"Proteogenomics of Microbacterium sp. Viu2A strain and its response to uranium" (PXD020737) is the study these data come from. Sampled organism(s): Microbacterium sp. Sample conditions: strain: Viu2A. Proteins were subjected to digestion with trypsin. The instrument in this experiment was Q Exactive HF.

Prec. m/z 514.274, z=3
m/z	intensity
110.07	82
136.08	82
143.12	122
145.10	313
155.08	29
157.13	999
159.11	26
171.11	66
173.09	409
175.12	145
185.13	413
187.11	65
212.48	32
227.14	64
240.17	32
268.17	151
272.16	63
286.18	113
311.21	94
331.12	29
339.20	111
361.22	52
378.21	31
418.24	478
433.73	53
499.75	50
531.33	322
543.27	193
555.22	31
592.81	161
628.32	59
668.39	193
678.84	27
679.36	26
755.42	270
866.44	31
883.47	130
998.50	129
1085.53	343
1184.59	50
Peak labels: 175.12 -> y1 +R | 361.22 -> y3 +SV | 418.24 -> y4 +G | 531.33 -> y5 +I | 668.39 -> y6 +H | 755.42 -> y7 +S | 378.21 -> y7++ | 883.47 -> y8 +Q | 998.50 -> y9 +D | 499.75 -> y9++ | 1085.53 -> y10 +S | 543.27 -> y10++ | 1184.59 -> y11 +V | 592.81 -> y11++ | 628.32 -> y12++ +A | 678.84 -> y13++ +T | 185.13 -> b2 +AL | 286.18 -> b3 +T | 866.44 -> y8-NH3 | 433.73 -> y8-NH3++ | 268.17 -> b3-H2O | 339.20 -> b4-H2O | 157.13 -> a2 | 143.12 -> AV-CO internal | 145.10 -> TA-CO internal | 155.08 -> TA-H2O internal | 159.11 -> VS-CO internal | 171.11 -> AV internal | 173.09 -> TA internal | 187.11 -> VS internal | 272.16 -> TAV internal | 331.12 -> SDQ internal | 110.07 -> imm(H)
Candidate sequences:
1) ALTAVSDQSHIGSVR - very strong
Modifications: none; Chemical formula: C64H109N21O23; Matched intensity: 94%; Backbone bonds with an ion: 12 of 14; Order not fixed by the main ion series: A1-L2, S13-V14